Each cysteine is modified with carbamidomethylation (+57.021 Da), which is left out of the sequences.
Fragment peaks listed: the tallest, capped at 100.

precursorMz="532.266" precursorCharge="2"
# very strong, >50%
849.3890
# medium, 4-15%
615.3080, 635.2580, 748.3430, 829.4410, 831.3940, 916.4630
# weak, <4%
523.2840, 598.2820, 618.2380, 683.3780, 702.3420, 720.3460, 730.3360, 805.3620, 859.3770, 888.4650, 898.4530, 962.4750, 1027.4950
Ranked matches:
  TITIRDESE: 99%
Modifications: none | Elemental formula: C43H74N12O19 | Calculated mass: 1062.5193 Da | Matched intensity: 82% | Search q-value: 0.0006
Fragment ions:
* 635.2580 = y5
* 748.3430 = y6
* 849.3890 = y7
* 962.4750 = y8
* 829.4410 = b7
* 916.4630 = b8
* 618.2380 = y5-NH3
* 730.3360 = y6-H2O
* 898.4530 = b8-H2O

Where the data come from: Proteolytic enzyme: trypsin. Spectra were acquired on timsTOF Pro.